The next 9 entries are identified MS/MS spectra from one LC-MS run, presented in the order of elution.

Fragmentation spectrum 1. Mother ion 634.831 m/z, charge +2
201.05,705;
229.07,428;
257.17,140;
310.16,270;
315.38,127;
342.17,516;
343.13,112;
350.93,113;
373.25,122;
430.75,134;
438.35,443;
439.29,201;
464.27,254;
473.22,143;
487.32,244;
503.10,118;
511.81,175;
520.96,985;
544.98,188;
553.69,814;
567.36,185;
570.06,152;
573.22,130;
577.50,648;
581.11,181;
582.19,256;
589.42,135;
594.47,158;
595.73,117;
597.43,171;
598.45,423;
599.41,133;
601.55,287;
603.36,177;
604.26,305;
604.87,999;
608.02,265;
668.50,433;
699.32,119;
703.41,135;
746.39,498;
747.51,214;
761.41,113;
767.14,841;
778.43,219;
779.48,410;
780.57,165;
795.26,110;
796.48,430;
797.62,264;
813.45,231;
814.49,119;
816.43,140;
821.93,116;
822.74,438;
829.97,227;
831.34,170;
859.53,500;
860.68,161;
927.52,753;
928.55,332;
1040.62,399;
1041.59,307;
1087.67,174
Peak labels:
310.16	y2 +KY
438.35	y3 +K
567.36	y4 +E
668.50	y5 +T
796.48	y6 +Q
927.52	y7 +M
464.27	y7(2+)
1040.62	y8 +L
520.96	y8(2+)
577.50	y9(2+) +I
229.07	b2 +DI
342.17	b3 +L
473.22	b4 +M
601.55	b5 +Q
831.34	b7 +TE
1087.67	b9 +KK
778.43	y6-H2O
813.45	b7-H2O
201.05	a2
797.62	y6 isotope
814.49	b7-H2O isotope
928.55	y7 isotope
1041.59	y8 isotope
Top hit: DILMQTEKKY, probability 99%

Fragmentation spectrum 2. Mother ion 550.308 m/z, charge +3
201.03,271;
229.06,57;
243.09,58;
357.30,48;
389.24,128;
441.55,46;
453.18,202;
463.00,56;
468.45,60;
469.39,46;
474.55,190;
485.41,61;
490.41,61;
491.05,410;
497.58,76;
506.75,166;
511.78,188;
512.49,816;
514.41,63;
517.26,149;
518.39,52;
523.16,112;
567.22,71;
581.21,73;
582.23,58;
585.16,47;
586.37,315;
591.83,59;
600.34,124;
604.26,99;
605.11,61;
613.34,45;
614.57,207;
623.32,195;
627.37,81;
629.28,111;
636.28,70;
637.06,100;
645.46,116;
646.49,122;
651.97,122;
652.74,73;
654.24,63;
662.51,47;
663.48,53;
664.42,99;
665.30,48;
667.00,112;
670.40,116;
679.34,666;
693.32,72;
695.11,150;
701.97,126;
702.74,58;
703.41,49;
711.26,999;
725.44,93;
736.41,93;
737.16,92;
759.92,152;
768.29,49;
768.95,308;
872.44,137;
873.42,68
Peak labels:
389.24	y3 +KEL
517.26	y4 +K
664.42	y5 +M[Oxidation]
463.00	y7(2+) +FL
491.05	y8(2+) +G
662.51	y11(2+) +RVS
711.26	y12(2+) +P
474.55	y12(3+)
229.06	b2 +DL
581.21	b5 +PRV
725.44	b7 +SG
872.44	b8 +F
695.11	b12(2+)
243.09	y2-H2O
201.03	a2
518.39	y4 isotope
665.30	y5 isotope
873.42	b8 isotope
Top hit: DLPRVSGFLM[Oxidation]KKEL, probability 99%

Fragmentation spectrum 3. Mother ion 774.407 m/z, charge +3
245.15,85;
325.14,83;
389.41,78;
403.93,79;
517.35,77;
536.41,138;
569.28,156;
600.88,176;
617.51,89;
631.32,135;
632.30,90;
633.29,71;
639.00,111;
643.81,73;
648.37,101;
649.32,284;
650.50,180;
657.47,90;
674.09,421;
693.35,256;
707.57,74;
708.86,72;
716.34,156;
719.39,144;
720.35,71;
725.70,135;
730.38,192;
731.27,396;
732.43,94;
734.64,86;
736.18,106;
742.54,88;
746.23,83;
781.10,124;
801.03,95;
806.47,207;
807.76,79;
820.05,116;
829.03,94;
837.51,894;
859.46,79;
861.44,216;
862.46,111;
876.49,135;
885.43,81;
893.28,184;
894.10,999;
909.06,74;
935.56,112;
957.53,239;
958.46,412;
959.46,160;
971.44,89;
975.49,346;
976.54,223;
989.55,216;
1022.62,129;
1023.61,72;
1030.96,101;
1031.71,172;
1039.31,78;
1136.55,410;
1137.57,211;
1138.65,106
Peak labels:
389.41	y3 +KIE
517.35	y4 +K
648.37	y5 +M
719.39	y6 +A
806.47	y7 +S
403.93	y7(2+)
935.56	y8 +E
1136.55	y10 +NS
569.28	y10(2+)
674.09	y12(2+) +PI
731.27	y13(2+) +N
1039.31	y18(2+)
245.15	b2 +DE
649.32	b5 +YKI
861.44	b7 +IV
975.49	b8 +N
1030.96	b18(2+)
725.70	b19(3+) +I
325.14	b5(2+) or y5(2+)
631.32	b5-H2O or y5-NH3
957.53	y17(2+) or b8-H2O
720.35	y6 isotope
862.46	b7 isotope
976.54	b8 isotope
1137.57	y10 isotope
Top hit: DEYKIIVNPINSESAMKKIE, probability 99%

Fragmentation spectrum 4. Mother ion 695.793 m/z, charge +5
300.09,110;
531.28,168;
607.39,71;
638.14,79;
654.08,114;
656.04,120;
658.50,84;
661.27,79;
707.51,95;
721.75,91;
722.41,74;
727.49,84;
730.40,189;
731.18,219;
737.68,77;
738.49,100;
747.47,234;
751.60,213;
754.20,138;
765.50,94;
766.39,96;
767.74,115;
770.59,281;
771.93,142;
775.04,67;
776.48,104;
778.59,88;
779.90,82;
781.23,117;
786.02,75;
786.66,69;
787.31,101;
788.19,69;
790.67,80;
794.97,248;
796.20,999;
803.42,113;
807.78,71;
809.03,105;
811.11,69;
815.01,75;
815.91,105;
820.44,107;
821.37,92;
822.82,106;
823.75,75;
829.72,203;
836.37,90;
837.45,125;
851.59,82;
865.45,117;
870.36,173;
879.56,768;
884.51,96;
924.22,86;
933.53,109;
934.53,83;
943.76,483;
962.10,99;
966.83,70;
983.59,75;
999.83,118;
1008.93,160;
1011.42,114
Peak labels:
707.51	y6
836.37	y7 +E
796.20	y14(2+)
1008.93	y18(2+)
300.09	b3 +DAL
730.40	b12(2+)
829.72	b14(2+) +PT
Top hit: DALVKYMRKQLLPTVKPISKDTLENFVEKA, probability 90%

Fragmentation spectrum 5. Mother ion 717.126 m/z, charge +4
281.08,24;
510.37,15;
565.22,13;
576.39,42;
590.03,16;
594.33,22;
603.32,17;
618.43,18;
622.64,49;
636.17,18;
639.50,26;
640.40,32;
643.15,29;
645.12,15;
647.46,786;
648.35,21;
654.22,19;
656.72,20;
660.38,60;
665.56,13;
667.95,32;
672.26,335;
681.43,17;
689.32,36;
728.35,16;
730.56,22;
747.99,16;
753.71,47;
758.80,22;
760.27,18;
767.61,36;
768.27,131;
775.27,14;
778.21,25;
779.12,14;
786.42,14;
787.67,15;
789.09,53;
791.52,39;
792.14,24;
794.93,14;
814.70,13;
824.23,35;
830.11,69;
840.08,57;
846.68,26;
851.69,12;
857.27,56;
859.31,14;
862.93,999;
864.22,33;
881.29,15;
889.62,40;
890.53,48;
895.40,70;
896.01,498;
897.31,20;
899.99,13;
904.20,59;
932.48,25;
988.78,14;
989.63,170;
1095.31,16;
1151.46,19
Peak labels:
281.08	y2 +VY
889.62	y8
639.50	b11(2+)
789.09	b14(2+) +VEA
862.93	b24(3+)
660.38	y6-H2O
890.53	a8
672.26	y13-H2O(2+) or y13-NH3(2+)
Top hit: DHLKPEVVMEVVEATKGNPNIANVVY, probability 99%

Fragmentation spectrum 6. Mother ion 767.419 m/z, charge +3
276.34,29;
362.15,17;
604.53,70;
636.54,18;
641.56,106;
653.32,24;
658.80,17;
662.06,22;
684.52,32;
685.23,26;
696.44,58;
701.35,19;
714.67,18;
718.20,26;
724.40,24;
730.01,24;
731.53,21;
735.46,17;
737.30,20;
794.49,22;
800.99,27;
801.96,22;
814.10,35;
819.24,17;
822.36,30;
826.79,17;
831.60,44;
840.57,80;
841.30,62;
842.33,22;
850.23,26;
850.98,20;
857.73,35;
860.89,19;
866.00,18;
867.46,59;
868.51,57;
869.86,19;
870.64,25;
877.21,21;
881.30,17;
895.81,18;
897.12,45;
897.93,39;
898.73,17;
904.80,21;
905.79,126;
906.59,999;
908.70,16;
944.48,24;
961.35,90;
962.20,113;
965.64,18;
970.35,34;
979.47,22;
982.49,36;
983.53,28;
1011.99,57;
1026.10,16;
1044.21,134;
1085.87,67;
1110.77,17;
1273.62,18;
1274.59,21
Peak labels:
653.32	y5
867.46	y7 +TL
982.49	y8 +D
1273.62	y10 +YQ
800.99	y13(2+) +AKK
857.73	y14(2+) +L
905.79	y15(2+) +P
961.35	y16-H2O(2+) or y16-NH3(2+)
983.53	y8 isotope
Top hit: DVFQPLAKKYQDTLRFAFL, probability 99%

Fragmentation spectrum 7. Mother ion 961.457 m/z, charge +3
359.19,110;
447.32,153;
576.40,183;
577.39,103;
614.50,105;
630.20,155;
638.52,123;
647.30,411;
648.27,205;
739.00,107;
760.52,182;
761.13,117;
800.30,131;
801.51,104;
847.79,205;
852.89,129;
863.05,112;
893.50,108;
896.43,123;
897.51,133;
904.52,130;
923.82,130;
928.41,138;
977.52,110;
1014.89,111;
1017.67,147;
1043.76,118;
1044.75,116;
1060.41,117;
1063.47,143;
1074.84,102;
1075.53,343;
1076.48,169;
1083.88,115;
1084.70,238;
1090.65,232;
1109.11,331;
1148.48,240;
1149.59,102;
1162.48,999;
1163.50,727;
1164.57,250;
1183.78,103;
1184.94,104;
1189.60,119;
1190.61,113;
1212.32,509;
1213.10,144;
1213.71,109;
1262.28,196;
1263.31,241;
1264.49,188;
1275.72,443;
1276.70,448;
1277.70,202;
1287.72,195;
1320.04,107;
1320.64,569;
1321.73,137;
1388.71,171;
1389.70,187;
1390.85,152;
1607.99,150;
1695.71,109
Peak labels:
447.32	y3 +HYK
576.40	y4 +E
647.30	y5 +A
1075.53	y8 +EWL
1162.48	y9 +S
1275.72	y10 +L
1388.71	y11 +L
847.79	y14(2+) +SSM
1083.88	y18(2+)
1148.48	y19(2+) +E
1183.78	y20(2+) +A
1212.32	y21(2+) +G
1320.04	y23(2+) +DT
359.19	b3 +DKD
977.52	b9
1090.65	b10 +L
1189.60	b11 +V
1276.70	b12 +S
1607.99	b15 +SML
904.52	b17(2+) +LS
739.00	b14-H2O(2+)
760.52	y6 or y12(2+)
648.27	y5 isotope
1076.48	y8 isotope
1163.50	y9 isotope
1190.61	b11 isotope
1277.70	b12 isotope
1389.70	y11 isotope
Top hit: DKDTGAEMELVSSMLLSEWLAEHYK, probability 99%

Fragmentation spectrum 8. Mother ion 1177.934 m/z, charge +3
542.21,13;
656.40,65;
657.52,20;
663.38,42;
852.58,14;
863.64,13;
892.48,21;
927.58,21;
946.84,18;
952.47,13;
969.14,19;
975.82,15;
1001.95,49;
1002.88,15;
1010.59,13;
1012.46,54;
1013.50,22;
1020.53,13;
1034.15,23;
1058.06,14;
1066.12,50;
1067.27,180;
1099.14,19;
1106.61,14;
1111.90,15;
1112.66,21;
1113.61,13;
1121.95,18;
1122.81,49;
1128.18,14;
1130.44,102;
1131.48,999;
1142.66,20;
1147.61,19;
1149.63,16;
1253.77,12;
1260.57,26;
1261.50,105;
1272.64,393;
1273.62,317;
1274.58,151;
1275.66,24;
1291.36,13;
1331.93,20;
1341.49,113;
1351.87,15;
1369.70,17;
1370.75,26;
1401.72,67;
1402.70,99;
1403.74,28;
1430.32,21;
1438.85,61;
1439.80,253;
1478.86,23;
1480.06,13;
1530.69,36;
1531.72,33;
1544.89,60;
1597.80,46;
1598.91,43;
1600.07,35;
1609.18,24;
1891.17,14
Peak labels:
656.40	y6
1012.46	y9 +C[Carbamidomethyl]PV
1272.64	y11 +PY
1401.72	y12 +E
1530.69	y13 +E
1369.70	b13
1597.80	b15 +DI
1066.12	b19(2+)
1130.44	b20(2+) +E
1260.57	b22(2+) +PY
1438.85	b25(2+) +C[Carbamidomethyl]PV
657.52	y6 isotope
1013.50	y9 isotope
1273.62	y11 isotope
1531.72	y13 isotope
Top hit: DALAAVELKLSEEDIKYLEEPYC[Carbamidomethyl]PVPIQGEI, probability 90%

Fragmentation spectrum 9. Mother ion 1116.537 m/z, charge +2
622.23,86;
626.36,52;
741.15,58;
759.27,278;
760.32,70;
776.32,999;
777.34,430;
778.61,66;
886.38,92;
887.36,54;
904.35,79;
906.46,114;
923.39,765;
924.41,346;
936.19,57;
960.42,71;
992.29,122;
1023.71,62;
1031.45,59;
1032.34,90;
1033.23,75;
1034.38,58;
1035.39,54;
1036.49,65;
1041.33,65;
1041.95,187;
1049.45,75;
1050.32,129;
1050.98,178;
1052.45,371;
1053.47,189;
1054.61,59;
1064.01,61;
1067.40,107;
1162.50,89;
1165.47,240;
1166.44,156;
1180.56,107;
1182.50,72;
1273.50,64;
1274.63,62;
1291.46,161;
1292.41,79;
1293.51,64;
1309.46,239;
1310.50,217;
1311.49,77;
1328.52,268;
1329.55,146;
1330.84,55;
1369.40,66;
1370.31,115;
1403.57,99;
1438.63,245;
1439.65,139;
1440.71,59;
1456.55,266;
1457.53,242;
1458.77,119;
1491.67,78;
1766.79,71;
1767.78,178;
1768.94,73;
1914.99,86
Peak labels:
776.32	y7
923.39	y8 +F
1052.45	y9 +E
1165.47	y10 +L
1328.52	y11 +Y
1491.67	y12 +Y
741.15	b6
904.35	b7 +Y
1067.40	b8 +Y
1180.56	b9 +L
1309.46	b10 +E
1456.55	b11 +F
1766.79	b14 +PGR
759.27	y7-NH3
886.38	b7-H2O
1049.45	b8-H2O
1162.50	b9-H2O
1291.46	b10-H2O
1438.63	b11-H2O
622.23	y5 or b5-H2O
760.32	y7-NH3 isotope
777.34	y7 isotope
887.36	b7-H2O isotope
924.41	y8 isotope
1053.47	y9 isotope
1166.44	y10 isotope
1292.41	b10-H2O isotope
1310.50	b10 isotope
1329.55	y11 isotope
1439.65	b11-H2O isotope
1457.53	b11 isotope
Top hit: DLFYTTYYLEFPGRFSVN, probability 99%

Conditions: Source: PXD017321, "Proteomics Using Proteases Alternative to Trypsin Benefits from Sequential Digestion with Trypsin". Taxonomy: Schizosaccharomyces pombe OY26. The measurements used LTQ Orbitrap Elite as the mass spectrometer and CID for fragmentation. Fragment tolerance: 0.5 m/z.